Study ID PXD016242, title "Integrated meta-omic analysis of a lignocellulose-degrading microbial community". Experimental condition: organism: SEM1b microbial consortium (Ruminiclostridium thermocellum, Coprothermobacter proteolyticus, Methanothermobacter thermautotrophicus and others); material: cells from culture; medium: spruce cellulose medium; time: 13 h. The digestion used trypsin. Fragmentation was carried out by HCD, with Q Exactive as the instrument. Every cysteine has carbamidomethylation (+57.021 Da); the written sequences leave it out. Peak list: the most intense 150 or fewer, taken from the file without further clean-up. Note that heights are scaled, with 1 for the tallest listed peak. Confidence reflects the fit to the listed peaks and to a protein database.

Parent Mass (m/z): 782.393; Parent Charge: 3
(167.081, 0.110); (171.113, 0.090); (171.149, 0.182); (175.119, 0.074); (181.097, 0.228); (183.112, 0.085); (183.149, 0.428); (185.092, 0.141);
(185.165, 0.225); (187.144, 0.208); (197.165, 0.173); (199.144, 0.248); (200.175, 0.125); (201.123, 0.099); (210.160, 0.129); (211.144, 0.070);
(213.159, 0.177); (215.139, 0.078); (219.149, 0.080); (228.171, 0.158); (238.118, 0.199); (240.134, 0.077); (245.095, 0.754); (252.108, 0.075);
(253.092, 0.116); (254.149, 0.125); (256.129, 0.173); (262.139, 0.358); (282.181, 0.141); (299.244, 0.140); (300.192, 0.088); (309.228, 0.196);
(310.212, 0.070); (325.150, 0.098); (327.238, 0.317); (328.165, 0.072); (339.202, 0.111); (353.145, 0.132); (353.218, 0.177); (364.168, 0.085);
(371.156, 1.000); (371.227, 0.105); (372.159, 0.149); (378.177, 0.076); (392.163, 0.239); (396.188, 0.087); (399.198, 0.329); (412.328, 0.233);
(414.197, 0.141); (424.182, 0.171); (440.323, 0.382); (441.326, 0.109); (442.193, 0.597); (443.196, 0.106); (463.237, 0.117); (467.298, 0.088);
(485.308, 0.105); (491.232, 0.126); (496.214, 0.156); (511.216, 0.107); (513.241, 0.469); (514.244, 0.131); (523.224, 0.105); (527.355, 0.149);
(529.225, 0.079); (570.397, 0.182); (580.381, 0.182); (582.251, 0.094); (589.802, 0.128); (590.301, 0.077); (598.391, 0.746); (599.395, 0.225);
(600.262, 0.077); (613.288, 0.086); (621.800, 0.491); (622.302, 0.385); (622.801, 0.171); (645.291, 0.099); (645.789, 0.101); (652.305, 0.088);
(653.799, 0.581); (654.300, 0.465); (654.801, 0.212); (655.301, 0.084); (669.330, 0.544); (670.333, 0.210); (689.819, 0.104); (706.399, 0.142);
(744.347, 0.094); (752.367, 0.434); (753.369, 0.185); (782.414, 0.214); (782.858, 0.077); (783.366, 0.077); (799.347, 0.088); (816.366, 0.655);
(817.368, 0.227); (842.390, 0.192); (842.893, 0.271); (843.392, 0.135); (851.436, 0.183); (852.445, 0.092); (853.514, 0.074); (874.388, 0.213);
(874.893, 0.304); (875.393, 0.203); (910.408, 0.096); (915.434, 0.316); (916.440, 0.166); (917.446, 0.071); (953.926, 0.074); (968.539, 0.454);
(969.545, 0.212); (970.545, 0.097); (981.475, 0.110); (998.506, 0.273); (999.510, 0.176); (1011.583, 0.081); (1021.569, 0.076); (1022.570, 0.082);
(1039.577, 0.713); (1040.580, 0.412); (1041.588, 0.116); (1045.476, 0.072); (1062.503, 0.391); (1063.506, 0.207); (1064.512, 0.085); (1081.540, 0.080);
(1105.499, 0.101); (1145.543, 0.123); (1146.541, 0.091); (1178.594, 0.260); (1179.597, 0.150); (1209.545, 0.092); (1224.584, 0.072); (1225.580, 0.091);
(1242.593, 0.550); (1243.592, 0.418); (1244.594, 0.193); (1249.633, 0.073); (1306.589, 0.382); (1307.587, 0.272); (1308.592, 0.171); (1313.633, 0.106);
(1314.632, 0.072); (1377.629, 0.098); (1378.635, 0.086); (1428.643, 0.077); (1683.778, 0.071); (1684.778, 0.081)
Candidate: KVVISAPSADAPM(ox)FVM(ox)GVNHDK (99%)
Chemical formula: C102H165N27O32S2
Monoisotopic mass: 2344.1555 Da
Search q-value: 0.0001
Species: Acetivibrio thermocellus
Measured neutral mass: 2344.157 Da
Order not fixed by the main ion series: K1-V2, P7-A9, G17-V18, D21-K22
What each peak is:
mz,ion
200.175,a2
210.160,b2-18
211.144,b2-17
228.171,b2
238.118,internal-SAP-18
256.129,internal-SAP
262.139,y2
282.181,internal-VIS-18
299.244,a3
300.192,internal-VIS
309.228,b3-18
310.212,b3-17
327.238,b3
371.156,internal-PSAD
371.227,internal-VISA
372.159,internal-PSAD isotope
392.163,internal-PM(ox)F
399.198,y3
412.328,a4
440.323,b4
441.326,b4 isotope
442.193,internal-PSADA
443.196,internal-PSADA isotope
491.232,internal-PM(ox)FV
496.214,y4-17
513.241,y4
514.244,y4 isotope
527.355,b5
570.397,a6
580.381,b6-18
598.391,b6
599.395,b6 isotope
621.800,y11-64^2+
622.302,y11-64^2+ isotope
622.801,y11-64^2+ 2nd isotope
645.291,y11-17^2+
645.789,y11-17^2+ isotope
652.305,y6-17
653.799,y11^2+
654.300,y11^2+ isotope
654.801,y11^2+ 2nd isotope
655.301,y11^2+ 3rd isotope
669.330,y6
670.333,y6 isotope
752.367,y7-64
753.369,y7-64 isotope
799.347,y7-17
816.366,y7
817.368,y7 isotope
842.390,y16-64^2+
842.893,y16-64^2+ isotope
843.392,y16-64^2+ 2nd isotope
851.436,y8-64
852.445,y8-64 isotope
853.514,b9
874.388,y16^2+
874.893,y16^2+ isotope
875.393,y16^2+ 2nd isotope
915.434,y8
916.440,y8 isotope
917.446,y8 2nd isotope
968.539,b10
969.545,b10 isotope
970.545,b10 2nd isotope
998.506,y9-64
999.510,y9-64 isotope
1011.583,a11
1021.569,b11-18
1022.570,b11-18 isotope
1039.577,b11
1040.580,b11 isotope
1041.588,b11 2nd isotope
1045.476,y9-17
1062.503,y9
1063.506,y9 isotope
1064.512,y9 2nd isotope
1145.543,y10-64
1146.541,y10-64 isotope
1209.545,y10
1242.593,y11-64
1243.592,y11-64 isotope
1244.594,y11-64 2nd isotope
1306.589,y11
1307.587,y11 isotope
1308.592,y11 2nd isotope
1313.633,y12-64
1314.632,y12-64 isotope
1377.629,y12
1378.635,y12 isotope
1683.778,y16-64
1684.778,y16-64 isotope